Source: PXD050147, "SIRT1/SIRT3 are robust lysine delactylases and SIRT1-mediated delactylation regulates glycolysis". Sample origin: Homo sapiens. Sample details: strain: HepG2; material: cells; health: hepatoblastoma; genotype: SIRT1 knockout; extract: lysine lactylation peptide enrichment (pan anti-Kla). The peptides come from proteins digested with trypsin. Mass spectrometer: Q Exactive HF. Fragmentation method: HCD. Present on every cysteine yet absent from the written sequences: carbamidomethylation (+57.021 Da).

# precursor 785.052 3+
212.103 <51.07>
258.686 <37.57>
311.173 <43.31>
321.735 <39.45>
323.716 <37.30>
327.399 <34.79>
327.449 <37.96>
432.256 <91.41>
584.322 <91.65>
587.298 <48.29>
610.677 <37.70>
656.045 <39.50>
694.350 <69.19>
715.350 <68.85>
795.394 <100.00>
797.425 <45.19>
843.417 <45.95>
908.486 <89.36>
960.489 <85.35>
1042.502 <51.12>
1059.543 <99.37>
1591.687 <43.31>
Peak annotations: 795.394 is y6, 432.256 is y3, 908.486 is y7, 694.350 is y5, 715.350 is b6, 1042.502 is b9, 587.298 is b5, 843.417 is b7
Match: RPDFAQQQAM[+15.9949]QQLTFDGK[+72.0211]R, probability 40%
Neutral mass: 2352.134 Da